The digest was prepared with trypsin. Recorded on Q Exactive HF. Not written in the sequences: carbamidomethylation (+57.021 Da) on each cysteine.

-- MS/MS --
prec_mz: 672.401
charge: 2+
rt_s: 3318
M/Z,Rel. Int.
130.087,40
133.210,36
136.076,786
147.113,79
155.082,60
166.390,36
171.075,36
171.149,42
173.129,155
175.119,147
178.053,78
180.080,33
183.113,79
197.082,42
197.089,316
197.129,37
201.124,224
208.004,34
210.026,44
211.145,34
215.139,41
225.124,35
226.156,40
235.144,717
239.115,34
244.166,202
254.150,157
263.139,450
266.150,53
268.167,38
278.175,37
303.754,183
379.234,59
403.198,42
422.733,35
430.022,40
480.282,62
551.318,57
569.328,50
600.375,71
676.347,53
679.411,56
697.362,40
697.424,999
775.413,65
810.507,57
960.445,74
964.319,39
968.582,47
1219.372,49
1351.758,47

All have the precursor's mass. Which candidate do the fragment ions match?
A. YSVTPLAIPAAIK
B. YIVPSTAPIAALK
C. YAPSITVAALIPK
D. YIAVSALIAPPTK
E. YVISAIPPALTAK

Answer E: YVISAIPPALTAK. Matched b and y fragment ions: 1 for A, 2 for B, 2 for C, 2 for D and 6 for E.

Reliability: high, 99%
Annotation:
  697.424 y7
  136.076 imm Y
  235.144 a2
  263.139 b2
  201.124 y2-NH3
  147.113 y1
  600.375 y6
  480.282 int PPALT
  379.234 int AIPP
  551.318 int PPALTA
  810.507 y8
  679.411 y7-H2O
  266.150 int PPA
  968.582 y10
  215.139 int LT
  130.087 y1-NH3
  197.129 int LT-H2O
  211.145 int IP